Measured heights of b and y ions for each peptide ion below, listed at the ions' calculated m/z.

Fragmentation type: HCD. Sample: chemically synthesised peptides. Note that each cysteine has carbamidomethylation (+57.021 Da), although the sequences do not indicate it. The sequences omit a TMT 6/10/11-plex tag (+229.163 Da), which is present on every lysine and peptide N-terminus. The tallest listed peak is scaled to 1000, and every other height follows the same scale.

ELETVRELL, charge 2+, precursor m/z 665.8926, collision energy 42
132.102 371 "y1"
245.186 200 "y2"
359.213 714 "b1"
374.229 57 "y3"
472.297 286 "b2"
479.282 371 "b6^2"
530.330 286 "y4"
543.803 229 "b7^2"
601.339 829 "b3"
629.398 114 "y5"
702.387 1000 "b4"
730.446 314 "y6"
801.456 286 "b5"
859.488 143 "y7"
972.572 286 "y8"

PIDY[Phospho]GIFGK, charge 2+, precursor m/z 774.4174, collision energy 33
376.276 390 "y1"
433.297 430 "y2"
440.307 400 "b2"
555.334 1000 "b3"
580.366 380 "y3"
693.450 70 "y4"
750.471 170 "y5"
798.364 100 "b4"
855.385 120 "b5"
968.469 130 "b6"
993.501 480 "y6"
1108.528 230 "y7"
1115.538 130 "b7"
1172.559 50 "b8"
1221.612 60 "y8"

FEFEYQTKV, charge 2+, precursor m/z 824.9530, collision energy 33
377.239 600 "b1"
475.344 400 "y2"
506.281 800 "b2"
576.392 400 "y3"
653.350 200 "b3"
704.450 400 "y4"
766.414 1000 "b8^2"
782.392 800 "b4"
867.514 600 "y5"
945.456 400 "b5"
996.556 200 "y6"
1073.514 400 "b6"
1143.625 400 "y7"
1272.667 400 "y8"

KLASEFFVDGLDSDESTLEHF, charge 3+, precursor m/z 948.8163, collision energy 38
166.086 30 "y1"
294.218 80 "b1^2"
303.145 680 "y2"
350.760 80 "b2^2"
386.278 170 "b3^2"
429.794 150 "b4^2"
432.188 150 "y3"
494.316 1000 "b5^2"
545.272 80 "y4"
567.850 980 "b6^2"
587.428 170 "b1"
641.384 750 "b7^2"
646.320 40 "y5"
690.918 240 "b8^2"
700.512 50 "b2"
733.352 50 "y6"
748.432 510 "b9^2"
771.549 80 "b3"
776.942 340 "b10^2"
833.484 70 "b11^2"
858.581 50 "b4"
862.394 40 "y7"
890.998 140 "b12^2"
934.514 30 "b13^2"
977.421 20 "y8"
987.624 200 "b5"
992.027 90 "b14^2"
1056.549 30 "b15^2"
1064.453 60 "y9"
1134.692 120 "b6"
1179.480 40 "y10"
1281.761 110 "b7"
1349.586 30 "y12"
1380.829 30 "b8"
1495.856 20 "b9"

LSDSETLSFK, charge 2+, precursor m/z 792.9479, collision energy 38
343.254 730 "b1"
376.276 830 "y1"
430.286 230 "b2"
523.344 400 "y2"
545.313 1000 "b3"
610.376 580 "y3"
632.345 130 "b4"
723.460 180 "y4"
761.388 300 "b5"
824.508 200 "y5"
862.436 250 "b6"
953.551 50 "y6"
975.520 180 "b7"
1040.583 280 "y7"
1062.552 140 "b8"
1155.609 60 "y8"
1209.620 40 "b9"
1242.641 150 "y9"

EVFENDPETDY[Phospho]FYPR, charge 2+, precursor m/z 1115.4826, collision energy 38
175.119 230 "y1"
272.172 410 "y2"
359.213 990 "b1"
435.235 110 "y3"
458.281 650 "b2"
582.303 70 "y4"
605.350 310 "b3"
734.392 290 "b4"
825.333 490 "y5"
848.435 160 "b5"
940.360 40 "y6"
963.462 1000 "b6"
1041.408 150 "y7"
1189.557 70 "b8"
1267.503 930 "y9"
1405.632 90 "b10"
1496.573 50 "y11"

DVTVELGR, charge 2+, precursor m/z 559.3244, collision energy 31
175.119 330 "y1"
232.140 50 "y2"
444.266 130 "b2"
474.267 30 "y4"
545.313 200 "b3"
573.336 70 "y5"
644.382 270 "b4"
674.383 150 "y6"
773.424 1000 "b5"
886.508 180 "b6"
943.530 170 "b7"

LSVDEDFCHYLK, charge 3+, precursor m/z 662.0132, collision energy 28
343.254 70 "b1"
376.276 500 "y1"
395.245 630 "y4^2"
430.286 30 "b2"
475.260 260 "y5^2"
489.360 1000 "y2"
529.355 50 "b3"
548.794 530 "y6^2"
606.308 140 "y7^2"
644.382 300 "b4"
652.423 950 "y3"
666.808 830 "b9^2"
670.829 290 "y8^2"
728.342 20 "y9^2"
748.340 420 "b10^2"
773.424 90 "b5"
777.877 10 "y10^2"
789.482 250 "y4"
804.882 150 "b11^2"
821.393 70 "y11^2"
888.451 460 "b6"
949.513 50 "y5"
1035.520 190 "b7"
1195.550 280 "b8"

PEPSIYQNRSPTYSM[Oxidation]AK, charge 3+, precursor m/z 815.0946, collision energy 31
376.276 360 "y1"
447.313 330 "y2"
456.266 1000 "b2"
521.776 90 "y7^2"
565.292 40 "y8^2"
594.348 50 "y3"
640.350 50 "b4"
657.854 380 "b9^2"
681.380 120 "y4"
701.370 280 "b10^2"
753.434 220 "b5"
764.393 80 "y11^2"
800.420 300 "b12^2"
844.444 80 "y5"
845.925 60 "y12^2"
916.498 140 "b6"
925.468 60 "b14^2"
994.509 860 "y15^2"
1034.504 60 "b16^2"
1042.544 200 "y7"
1044.556 210 "b7"
1059.030 60 "y16^2"
1129.576 150 "y8"
1158.599 90 "b8"

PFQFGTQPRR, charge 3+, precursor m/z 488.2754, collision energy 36
175.119 802 "y1"
214.640 146 "y3^2"
278.669 52 "y4^2"
327.223 52 "b1"
329.193 62 "y5^2"
331.220 21 "y2"
357.704 62 "y6^2"
428.273 250 "y3"
431.238 125 "y7^2"
474.291 844 "b2"
495.267 83 "y8^2"
556.331 62 "y4"
568.802 115 "y9^2"
602.350 1000 "b3"
644.854 333 "b9^2"
657.379 62 "y5"
714.401 135 "y6"
749.418 156 "b4"
806.440 229 "b5"
861.469 125 "y7"
907.488 135 "b6"
989.528 52 "y8"
1035.546 62 "b7"
1132.599 42 "b8"
1136.596 62 "y9"

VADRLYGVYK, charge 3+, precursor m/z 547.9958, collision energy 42
270.173 20 "y2^2"
329.239 280 "b1"
336.206 290 "b4^2"
376.276 510 "y1"
392.748 20 "b5^2"
400.276 190 "b2"
474.279 20 "b6^2"
502.790 70 "b7^2"
515.303 390 "b3"
539.339 1000 "y2"
552.324 60 "b8^2"
564.342 220 "y7^2"
621.856 20 "y8^2"
633.856 30 "b9^2"
638.407 110 "y3"
657.374 80 "y9^2"
671.404 20 "b4"
695.429 360 "y4"
858.492 140 "y5"
971.576 80 "y6"
1004.573 20 "b7"
1103.641 20 "b8"